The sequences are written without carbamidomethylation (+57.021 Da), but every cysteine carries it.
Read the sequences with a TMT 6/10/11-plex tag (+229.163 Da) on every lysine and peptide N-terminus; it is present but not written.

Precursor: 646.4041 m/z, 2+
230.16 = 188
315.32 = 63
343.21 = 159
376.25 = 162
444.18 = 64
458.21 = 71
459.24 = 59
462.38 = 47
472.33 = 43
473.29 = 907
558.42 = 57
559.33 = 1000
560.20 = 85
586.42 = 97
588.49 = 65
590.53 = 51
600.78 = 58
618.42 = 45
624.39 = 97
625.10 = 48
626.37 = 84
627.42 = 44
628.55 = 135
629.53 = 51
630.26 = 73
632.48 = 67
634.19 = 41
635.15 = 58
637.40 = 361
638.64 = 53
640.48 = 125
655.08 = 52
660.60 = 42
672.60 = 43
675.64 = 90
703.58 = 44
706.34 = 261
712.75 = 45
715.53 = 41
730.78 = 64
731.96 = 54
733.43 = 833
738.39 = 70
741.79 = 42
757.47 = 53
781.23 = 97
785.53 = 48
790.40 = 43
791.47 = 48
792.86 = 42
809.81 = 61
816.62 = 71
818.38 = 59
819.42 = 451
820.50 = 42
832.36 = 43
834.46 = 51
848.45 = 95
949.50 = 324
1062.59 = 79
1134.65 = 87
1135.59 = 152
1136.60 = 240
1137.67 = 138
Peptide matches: {"LTDFLPK": "secure, 99%"}
Calculated monoisotopic mass: 1290.7953 Da
Cleavages seen: 6 of 6
Source protein: Ubiquitin carboxyl-terminal hydrolase 25 (USP25, Q9UHP3)
Protein positions: 1005-1011
Interpreted peaks:
230.16 = 188 "?"
315.32 = 63 "a1"
343.21 = 159 "b1"
376.25 = 162 "y1"
444.18 = 64 "b2"
458.21 = 71 "?"
459.24 = 59 "?"
462.38 = 47 "?"
472.33 = 43 "?"
473.29 = 907 "y2"
558.42 = 57 "?"
559.33 = 1000 "b3"
560.20 = 85 "b3 13C"
586.42 = 97 "y3"
588.49 = 65 "?"
590.53 = 51 "?"
600.78 = 58 "?"
618.42 = 45 "?"
624.39 = 97 "?"
625.10 = 48 "?"
626.37 = 84 "?"
627.42 = 44 "?"
628.55 = 135 "?"
629.53 = 51 "?"
630.26 = 73 "?"
632.48 = 67 "?"
634.19 = 41 "?"
635.15 = 58 "?"
637.40 = 361 "precursor-18(2+)"
638.64 = 53 "?"
640.48 = 125 "?"
655.08 = 52 "?"
660.60 = 42 "?"
672.60 = 43 "?"
675.64 = 90 "?"
703.58 = 44 "?"
706.34 = 261 "b4"
712.75 = 45 "?"
715.53 = 41 "?"
730.78 = 64 "?"
731.96 = 54 "?"
733.43 = 833 "y4"
738.39 = 70 "?"
741.79 = 42 "?"
757.47 = 53 "?"
781.23 = 97 "?"
785.53 = 48 "?"
790.40 = 43 "?"
791.47 = 48 "a5"
792.86 = 42 "?"
809.81 = 61 "?"
816.62 = 71 "?"
818.38 = 59 "?"
819.42 = 451 "b5"
820.50 = 42 "b5 13C"
832.36 = 43 "?"
834.46 = 51 "?"
848.45 = 95 "y5"
949.50 = 324 "y6"
1062.59 = 79 "?"
1134.65 = 87 "?"
1135.59 = 152 "?"
1136.60 = 240 "?"
1137.67 = 138 "?"

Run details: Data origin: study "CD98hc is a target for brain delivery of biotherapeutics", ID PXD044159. Sample species: Homo sapiens. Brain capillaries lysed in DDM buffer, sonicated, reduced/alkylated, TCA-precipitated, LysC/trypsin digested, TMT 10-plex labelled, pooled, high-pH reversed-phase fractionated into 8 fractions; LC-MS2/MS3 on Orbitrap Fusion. The protein sample was treated with trypsin for digestion. Data were collected with CID fragmentation on Orbitrap Fusion. Fragment m/z values are accurate only to about 0.5.